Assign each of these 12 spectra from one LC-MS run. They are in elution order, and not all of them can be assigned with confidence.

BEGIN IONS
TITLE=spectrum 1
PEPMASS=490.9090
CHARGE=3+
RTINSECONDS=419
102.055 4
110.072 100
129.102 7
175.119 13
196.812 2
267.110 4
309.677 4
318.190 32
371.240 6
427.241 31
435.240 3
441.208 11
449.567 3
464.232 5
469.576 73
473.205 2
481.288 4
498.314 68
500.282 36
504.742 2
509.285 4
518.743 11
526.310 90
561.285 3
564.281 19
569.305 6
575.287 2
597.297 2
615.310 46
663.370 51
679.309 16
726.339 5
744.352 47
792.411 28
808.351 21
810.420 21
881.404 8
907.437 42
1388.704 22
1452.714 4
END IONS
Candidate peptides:
1. RGVNVHEN(deam)EIM(ox)R: confident
Modifications: deamidation on N8 and oxidation on M11
Intensity explained: 85%
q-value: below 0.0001
Observed mass: 1469.705 Da
Peak labels:
102.055  imm(E)
110.072  imm(H)
175.119  y1
267.110  int. HE
371.240  y3-CH4SO
427.241  b4
435.240  y3
441.208  y7-CH4SO(2+)
469.576  prec-CH4SO(3+)
473.205  y7(2+)
498.314  a5
500.282  y4-CH4SO
509.285  b5-NH3
518.743  b9(2+)
526.310  b5
564.281  y4
575.287  b10(2+)
615.310  y5-CH4SO
663.370  b6
679.309  y5
744.352  y6-CH4SO
792.411  b7
808.351  y6
907.437  b8

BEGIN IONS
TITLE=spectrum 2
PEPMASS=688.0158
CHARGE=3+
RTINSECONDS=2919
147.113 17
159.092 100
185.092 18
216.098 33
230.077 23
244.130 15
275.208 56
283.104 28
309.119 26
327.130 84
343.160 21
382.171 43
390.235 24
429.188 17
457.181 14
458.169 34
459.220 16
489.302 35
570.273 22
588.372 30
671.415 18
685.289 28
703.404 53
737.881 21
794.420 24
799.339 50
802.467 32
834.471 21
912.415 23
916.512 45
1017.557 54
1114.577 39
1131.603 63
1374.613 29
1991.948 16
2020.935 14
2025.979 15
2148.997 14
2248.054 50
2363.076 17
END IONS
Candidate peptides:
1. QTNMLDNLNTNVDVVDKK isolated at M+1: confident
Modifications: none
Intensity explained: 57%
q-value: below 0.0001
Observed mass: 2061.026 Da (M+1 peak)
Peak labels:
147.113  y1
216.098  int. TN
230.077  int. DN
244.130  int. DK
275.208  y2
327.130  b3-NH3
343.160  int. LDN
390.235  y3
458.169  b4-NH3
489.302  y4
570.273  b5-H2O
588.372  y5
703.404  y6
799.339  b7-H2O
802.467  y7
916.512  y8
1017.557  y9
1114.577  y10-NH3
1131.603  y10

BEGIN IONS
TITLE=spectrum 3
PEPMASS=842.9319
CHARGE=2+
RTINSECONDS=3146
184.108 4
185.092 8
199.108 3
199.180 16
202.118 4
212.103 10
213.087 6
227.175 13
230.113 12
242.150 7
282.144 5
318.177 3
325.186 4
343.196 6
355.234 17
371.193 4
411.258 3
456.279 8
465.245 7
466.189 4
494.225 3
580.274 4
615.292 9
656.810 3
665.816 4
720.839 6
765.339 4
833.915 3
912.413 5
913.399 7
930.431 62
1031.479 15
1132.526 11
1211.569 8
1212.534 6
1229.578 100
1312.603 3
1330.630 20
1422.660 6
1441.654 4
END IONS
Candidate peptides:
1. ILQTPTTPN(-nh3)GVDFNGK: likely
Observed mass: 1683.849 Da
Peak labels:
199.108  int. TP
199.180  a2
202.118  int. QT-CO
212.103  int. QT-H2O
227.175  b2
230.113  int. QT
242.150  int. LQ
318.177  y3
325.186  int. LQT-H2O
343.196  int. LQT
355.234  b3
456.279  b4
465.245  y4
466.189  int. PN(-nh3)GVD
494.225  int. PTTPN(-nh3)
580.274  y5
615.292  y12(2+)
656.810  y13-H2O(2+)
665.816  y13(2+)
720.839  y14-H2O(2+)
912.413  y9-H2O
913.399  y9-NH3
930.431  y9
1031.479  y10
1132.526  y11
1211.569  y12-H2O
1229.578  y12
1330.630  y13
1441.654  y14-NH3

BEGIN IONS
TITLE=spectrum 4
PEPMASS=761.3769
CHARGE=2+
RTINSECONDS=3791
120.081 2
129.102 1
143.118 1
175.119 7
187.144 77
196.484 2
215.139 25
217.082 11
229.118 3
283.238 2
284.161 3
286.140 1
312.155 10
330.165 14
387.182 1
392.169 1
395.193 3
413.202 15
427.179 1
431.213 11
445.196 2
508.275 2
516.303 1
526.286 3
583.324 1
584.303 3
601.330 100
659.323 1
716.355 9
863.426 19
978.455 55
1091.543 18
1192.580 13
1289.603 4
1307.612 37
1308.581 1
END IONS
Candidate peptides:
1. TIDTIDFDPSLER: confident
Modifications: none
Intensity explained: 96%
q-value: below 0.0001
Observed mass: 1520.739 Da
Peak labels:
120.081  imm(F)
175.119  y1
187.144  a2
215.139  b2
217.082  int. DT
229.118  int. ID
312.155  b3-H2O
330.165  b3
413.202  b4-H2O
431.213  b4
445.196  int. DTID
526.286  b5-H2O
583.324  y5-H2O
584.303  y5-NH3
601.330  y5
659.323  b6
716.355  y6
863.426  y7
978.455  y8
1091.543  y9
1192.580  y10
1289.603  y11-H2O
1307.612  y11

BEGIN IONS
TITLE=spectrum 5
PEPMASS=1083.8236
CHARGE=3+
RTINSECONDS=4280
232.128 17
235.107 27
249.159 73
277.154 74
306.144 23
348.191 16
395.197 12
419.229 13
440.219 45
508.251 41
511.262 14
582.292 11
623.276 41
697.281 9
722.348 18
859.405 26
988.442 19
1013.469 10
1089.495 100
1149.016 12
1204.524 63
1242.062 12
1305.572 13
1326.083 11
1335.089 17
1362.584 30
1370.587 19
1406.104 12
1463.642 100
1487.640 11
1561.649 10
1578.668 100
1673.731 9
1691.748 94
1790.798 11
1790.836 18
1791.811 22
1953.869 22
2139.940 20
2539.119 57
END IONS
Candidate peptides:
1. YLYAAEGGEGVDAYVIDTGTN(deam)TEHVDFEGR: confident
Modifications: deamidation on N21
Intensity explained: 87%
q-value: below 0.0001
Observed mass: 3248.449 Da
Peak labels:
235.107  int. YA
249.159  a2
277.154  b2
306.144  int. YAA
348.191  int. LYA
419.229  int. LYAA
440.219  b3
508.251  y4
511.262  b4
582.292  b5
623.276  y5
722.348  y6
859.405  y7
988.442  y8
1089.495  y9
1204.524  y10
1305.572  y11
1326.083  y25-NH3(2+)
1362.584  y12
1463.642  y13
1561.649  y14-NH3
1578.668  y14
1673.731  y15-H2O
1691.748  y15
1790.836  y16
1953.869  y17
2139.940  y19
2539.119  y24

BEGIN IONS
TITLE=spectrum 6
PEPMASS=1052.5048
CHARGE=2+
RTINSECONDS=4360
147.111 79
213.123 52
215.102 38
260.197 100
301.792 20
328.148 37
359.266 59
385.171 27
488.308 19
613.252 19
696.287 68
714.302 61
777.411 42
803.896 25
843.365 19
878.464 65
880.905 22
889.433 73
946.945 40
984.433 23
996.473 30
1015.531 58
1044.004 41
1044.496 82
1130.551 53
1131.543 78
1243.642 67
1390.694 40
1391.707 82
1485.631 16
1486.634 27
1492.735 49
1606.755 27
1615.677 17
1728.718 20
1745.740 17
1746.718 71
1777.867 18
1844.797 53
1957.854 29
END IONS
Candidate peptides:
1. (carb)-AVNGNNTFLDHTSAMEVLK: possible
Observed mass: 2102.995 Da
Peak labels:
147.111  y1
260.197  y2
359.266  y3
488.308  y4
777.411  y7
843.365  b8-H2O
878.464  y8
1015.531  y9
1044.004  prec-NH3(2+)
1130.551  y10
1243.642  y11
1390.694  y12
1728.718  b16-NH3
1745.740  b16
1844.797  b17

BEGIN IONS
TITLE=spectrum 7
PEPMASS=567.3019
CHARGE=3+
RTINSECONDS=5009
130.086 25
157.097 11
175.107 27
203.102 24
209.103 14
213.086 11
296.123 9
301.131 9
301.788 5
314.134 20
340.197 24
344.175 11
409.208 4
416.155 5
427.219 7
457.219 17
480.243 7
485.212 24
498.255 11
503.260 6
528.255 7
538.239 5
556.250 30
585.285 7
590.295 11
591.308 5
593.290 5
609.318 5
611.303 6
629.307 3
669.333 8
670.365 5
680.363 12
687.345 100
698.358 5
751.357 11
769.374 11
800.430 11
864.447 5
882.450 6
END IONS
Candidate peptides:
1. TTPDTLASLLPSYHAL: probable
Modifications: none
Intensity explained: 74%
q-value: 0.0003
Observed mass: 1698.884 Da
Peak labels:
175.107  a2
203.102  b2
209.103  int. HA
213.086  int. PD
296.123  int. TPD-H2O
301.131  int. YH
314.134  int. TPD
340.197  y3
344.175  y6(2+)
427.219  int. PDTL
485.212  int. PSYH
498.255  int. PDTLA
503.260  y4
556.250  int. PSYHA
585.285  int. PDTLAS
590.295  y5
611.303  b6-H2O
629.307  b6
669.333  y6-H2O
687.345  y6
769.374  b8-H2O
800.430  y7
882.450  b9-H2O

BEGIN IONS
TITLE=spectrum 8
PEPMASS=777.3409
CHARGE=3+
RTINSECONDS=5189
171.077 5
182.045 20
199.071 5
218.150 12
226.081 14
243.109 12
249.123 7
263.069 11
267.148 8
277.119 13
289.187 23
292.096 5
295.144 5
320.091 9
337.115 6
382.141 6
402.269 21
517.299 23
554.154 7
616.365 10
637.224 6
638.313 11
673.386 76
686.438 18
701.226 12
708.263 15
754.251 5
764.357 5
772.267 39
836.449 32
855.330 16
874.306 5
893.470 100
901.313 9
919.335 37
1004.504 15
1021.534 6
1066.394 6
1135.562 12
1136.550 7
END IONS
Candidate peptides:
1. DM(ox)GAM(diox)FAFFENQGYGVDIAAK: probable
Modifications: oxidation on M2 and dioxidation on M5
Intensity explained: 86%
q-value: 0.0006
Observed mass: 2329.001 Da
Peak labels:
199.071  b2-CH4SO
218.150  y2
243.109  int. NQ
249.123  int. FE-CO
263.069  b2
267.148  int. FF-CO
277.119  int. FE
289.187  y3
292.096  a3
295.144  int. FF
320.091  b3
382.141  int. AM(diox)F
402.269  y4
517.299  y5
554.154  b5
616.365  y6
637.224  b6-CH4SO
673.386  y7
701.226  b6
708.263  b7-CH4SO
754.251  b7-H2O
772.267  b7
836.449  y8
855.330  b8-CH4SO
893.470  y9
901.313  b8-H2O
919.335  b8
1004.504  y10-NH3
1021.534  y10
1066.394  b9
1135.562  y11

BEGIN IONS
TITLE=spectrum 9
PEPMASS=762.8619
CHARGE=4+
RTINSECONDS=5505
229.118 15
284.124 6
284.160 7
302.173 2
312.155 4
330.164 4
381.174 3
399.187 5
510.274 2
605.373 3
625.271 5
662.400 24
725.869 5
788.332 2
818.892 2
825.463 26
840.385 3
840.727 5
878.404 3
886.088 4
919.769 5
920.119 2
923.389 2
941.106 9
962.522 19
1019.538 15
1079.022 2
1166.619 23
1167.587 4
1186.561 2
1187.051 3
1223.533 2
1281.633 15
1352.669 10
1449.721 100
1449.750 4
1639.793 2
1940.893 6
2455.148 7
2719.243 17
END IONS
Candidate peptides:
1. DLTSLM(ox)TDSKDWW(kyn)PADFGHYGGLFIR: likely
2. DLTSLM(ox)TDSKDW(kyn)WPADFGHYGGLFIR: unlikely
The peaks do not settle the modification site.
Observed mass: 3047.418 Da
Peak labels (first sequence):
229.118  b2
284.124  int. PAD
302.173  a3
312.155  b3-H2O
330.164  b3
399.187  b4-H2O
510.274  y9(2+)
605.373  y5
625.271  int. PADFGH
662.400  y6
825.463  y7
840.385  y21(3+)
962.522  y8
1019.538  y9
1166.619  y10
1186.561  y20(2+)
1223.533  b11
1281.633  y11
1352.669  y12
1449.721  y13
1639.793  y14
1940.893  y16
2455.148  y21-CH4SO
2719.243  y23

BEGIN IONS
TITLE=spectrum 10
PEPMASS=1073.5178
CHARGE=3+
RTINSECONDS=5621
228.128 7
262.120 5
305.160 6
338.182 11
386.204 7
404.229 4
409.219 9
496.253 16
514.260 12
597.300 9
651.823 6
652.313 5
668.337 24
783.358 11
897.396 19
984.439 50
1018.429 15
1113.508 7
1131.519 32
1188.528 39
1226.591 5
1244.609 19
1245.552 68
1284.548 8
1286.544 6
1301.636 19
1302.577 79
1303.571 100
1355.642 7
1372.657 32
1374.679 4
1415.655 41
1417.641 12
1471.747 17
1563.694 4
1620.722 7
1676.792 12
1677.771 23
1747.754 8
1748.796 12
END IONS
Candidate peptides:
1. LSGQQSSSEGGLLGAVAGGFLGGGFSNDATSAYR: confident
Modifications: none
Intensity explained: 87%
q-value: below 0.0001
Observed mass: 3217.532 Da
Peak labels:
262.120  int. GGF
338.182  y2
386.204  b4
409.219  y3
496.253  y4
514.260  b5
597.300  y5
668.337  y6
783.358  y7
897.396  y8
984.439  y9
1018.429  b11
1113.508  b12-H2O
1131.519  b12
1188.528  y11
1226.591  b13-H2O
1244.609  b13
1245.552  y12
1284.548  y13-H2O
1301.636  b14
1302.577  y13
1303.571  y13+i
1355.642  b15-NH3
1372.657  b15
1415.655  y14
1471.747  b16
1676.792  y17

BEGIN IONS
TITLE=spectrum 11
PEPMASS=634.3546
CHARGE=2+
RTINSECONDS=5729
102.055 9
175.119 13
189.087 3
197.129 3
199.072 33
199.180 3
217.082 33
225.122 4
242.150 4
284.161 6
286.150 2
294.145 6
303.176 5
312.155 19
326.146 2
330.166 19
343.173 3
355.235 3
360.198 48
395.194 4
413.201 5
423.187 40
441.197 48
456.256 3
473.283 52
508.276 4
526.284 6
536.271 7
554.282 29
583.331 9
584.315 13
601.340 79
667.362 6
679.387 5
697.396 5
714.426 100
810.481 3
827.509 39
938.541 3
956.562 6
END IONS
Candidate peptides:
1. (pyro)-ELSELLQLGQR: likely
Observed mass: 1266.695 Da
Peak labels:
102.055  imm(E)
175.119  y1
189.087  int. SE-CO
197.129  a2
199.072  int. SE-H2O
217.082  int. SE
225.122  b2
242.150  int. LQ
284.161  a3
286.150  y2-NH3
294.145  b3-H2O
303.176  y2
312.155  b3
330.166  int. LSE
343.173  y3-NH3
355.235  int. LLQ
360.198  y3
413.201  a4
423.187  b4-H2O
441.197  b4
456.256  y4-NH3
473.283  y4
526.284  a5
536.271  b5-H2O
554.282  b5
584.315  y5-NH3
601.340  y5
667.362  b6
697.396  y6-NH3
714.426  y6
810.481  y7-NH3
827.509  y7
938.541  y8-H2O

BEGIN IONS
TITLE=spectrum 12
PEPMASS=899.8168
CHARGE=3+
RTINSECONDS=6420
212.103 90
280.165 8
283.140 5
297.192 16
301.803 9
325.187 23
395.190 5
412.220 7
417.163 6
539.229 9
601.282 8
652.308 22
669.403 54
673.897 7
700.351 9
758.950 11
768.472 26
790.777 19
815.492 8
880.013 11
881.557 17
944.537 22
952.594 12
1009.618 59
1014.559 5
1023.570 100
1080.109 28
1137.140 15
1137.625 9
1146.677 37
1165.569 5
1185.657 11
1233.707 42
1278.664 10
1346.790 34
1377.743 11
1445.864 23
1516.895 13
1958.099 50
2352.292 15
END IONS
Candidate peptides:
1. C(pyrocam)IAPNISAEEIAVLSHGAIVPQVAVR: likely
Observed mass: 2696.429 Da
Peak labels:
212.103  int. PN
283.140  int. APN
325.187  int. PNI
412.220  int. PNIS
417.163  int. SAEE
539.229  b5
652.308  b6
669.403  y6
673.897  y13(2+)
758.950  y15(2+)
768.472  y7
790.777  y23(3+)
815.492  y16(2+)
880.013  y17(2+)
881.557  y8
944.537  y18(2+)
952.594  y9
1009.618  y10
1014.559  y20-H2O(2+)
1023.570  y20(2+)
1080.109  y21(2+)
1137.140  y22(2+)
1146.677  y11
1185.657  y23(2+)
1233.707  y12
1346.790  y13
1445.864  y14
1516.895  y15
2352.292  y23-H2O

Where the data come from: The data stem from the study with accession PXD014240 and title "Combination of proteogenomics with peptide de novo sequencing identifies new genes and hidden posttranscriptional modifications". The sample is from Sordaria macrospora. Conditions of this sample: strain: R19027 (wild type); genotype: wild type; genome: PRJNA391581; material: mycelium; time: 7 days; medium: BMM liquid medium; method: trypsin digestion, pH 8. Protein digestion was performed with trypsin.